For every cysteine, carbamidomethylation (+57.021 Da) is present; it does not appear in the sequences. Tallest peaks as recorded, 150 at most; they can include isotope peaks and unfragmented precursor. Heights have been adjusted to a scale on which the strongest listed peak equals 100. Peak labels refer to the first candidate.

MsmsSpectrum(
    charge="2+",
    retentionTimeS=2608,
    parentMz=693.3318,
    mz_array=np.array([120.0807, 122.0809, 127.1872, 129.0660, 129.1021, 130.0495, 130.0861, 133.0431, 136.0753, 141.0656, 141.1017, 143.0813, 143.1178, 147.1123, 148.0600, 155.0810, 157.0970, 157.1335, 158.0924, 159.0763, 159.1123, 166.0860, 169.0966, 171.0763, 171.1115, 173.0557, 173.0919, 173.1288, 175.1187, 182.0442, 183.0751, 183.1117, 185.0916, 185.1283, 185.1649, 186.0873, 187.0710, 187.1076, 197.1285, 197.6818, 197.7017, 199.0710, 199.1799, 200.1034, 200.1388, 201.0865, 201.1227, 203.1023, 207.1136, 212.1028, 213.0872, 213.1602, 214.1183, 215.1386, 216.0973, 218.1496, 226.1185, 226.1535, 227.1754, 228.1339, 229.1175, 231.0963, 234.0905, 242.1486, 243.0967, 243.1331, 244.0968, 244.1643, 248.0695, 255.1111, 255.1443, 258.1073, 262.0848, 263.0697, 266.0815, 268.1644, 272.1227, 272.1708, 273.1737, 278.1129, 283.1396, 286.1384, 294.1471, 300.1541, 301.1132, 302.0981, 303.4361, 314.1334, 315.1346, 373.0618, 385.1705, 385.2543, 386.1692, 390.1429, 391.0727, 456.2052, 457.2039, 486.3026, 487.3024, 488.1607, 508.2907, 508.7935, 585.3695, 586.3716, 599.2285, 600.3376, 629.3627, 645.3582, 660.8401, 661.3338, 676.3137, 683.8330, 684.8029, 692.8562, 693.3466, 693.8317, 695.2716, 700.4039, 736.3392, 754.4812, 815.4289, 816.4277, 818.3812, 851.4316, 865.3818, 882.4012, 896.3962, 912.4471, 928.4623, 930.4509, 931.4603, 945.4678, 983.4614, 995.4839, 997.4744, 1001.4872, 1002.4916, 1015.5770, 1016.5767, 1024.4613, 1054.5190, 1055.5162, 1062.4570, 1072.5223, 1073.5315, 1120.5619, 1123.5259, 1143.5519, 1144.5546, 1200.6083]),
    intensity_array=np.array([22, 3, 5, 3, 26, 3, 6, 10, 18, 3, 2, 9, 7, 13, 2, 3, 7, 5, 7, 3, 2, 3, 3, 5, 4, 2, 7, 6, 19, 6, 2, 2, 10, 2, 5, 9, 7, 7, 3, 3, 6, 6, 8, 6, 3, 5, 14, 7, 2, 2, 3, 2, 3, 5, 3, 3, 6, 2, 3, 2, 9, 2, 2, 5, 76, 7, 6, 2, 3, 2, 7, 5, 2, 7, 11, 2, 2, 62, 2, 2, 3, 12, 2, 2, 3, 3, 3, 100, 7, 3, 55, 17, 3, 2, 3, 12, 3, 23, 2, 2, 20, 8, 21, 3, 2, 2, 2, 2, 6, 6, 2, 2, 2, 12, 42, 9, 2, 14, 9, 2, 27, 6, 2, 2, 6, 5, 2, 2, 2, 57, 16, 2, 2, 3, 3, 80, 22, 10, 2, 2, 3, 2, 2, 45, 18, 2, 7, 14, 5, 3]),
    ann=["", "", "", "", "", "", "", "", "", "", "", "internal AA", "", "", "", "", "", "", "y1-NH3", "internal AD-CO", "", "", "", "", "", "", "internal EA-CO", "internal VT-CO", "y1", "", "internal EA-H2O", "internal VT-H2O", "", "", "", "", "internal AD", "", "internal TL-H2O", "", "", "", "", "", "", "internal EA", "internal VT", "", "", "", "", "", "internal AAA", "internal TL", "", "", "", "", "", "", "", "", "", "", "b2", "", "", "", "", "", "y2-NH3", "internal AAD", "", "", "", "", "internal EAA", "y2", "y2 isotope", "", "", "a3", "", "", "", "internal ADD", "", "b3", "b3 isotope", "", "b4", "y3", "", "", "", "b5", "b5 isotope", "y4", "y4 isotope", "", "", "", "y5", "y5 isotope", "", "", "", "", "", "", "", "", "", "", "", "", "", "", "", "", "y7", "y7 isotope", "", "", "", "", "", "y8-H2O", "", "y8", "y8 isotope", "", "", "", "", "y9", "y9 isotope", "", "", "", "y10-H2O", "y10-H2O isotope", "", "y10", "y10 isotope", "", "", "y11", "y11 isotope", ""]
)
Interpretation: [Acetyl]-AEAAADDDVTLPR
ID confidence: very high, 99%
Bonds covered: 10 of 12
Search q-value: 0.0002
Protein's organism: Stylophora pistillata

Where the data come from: organism=Stylophora pistillata. Recorded for this sample: material: whole body tissue; treatment: seawater pCO2 ~480 ppm (control); time: 62 days; medium: seawater at 28 C; method: Q Exactive HF, label-free. Digested with trypsin. The data were collected using HCD fragmentation.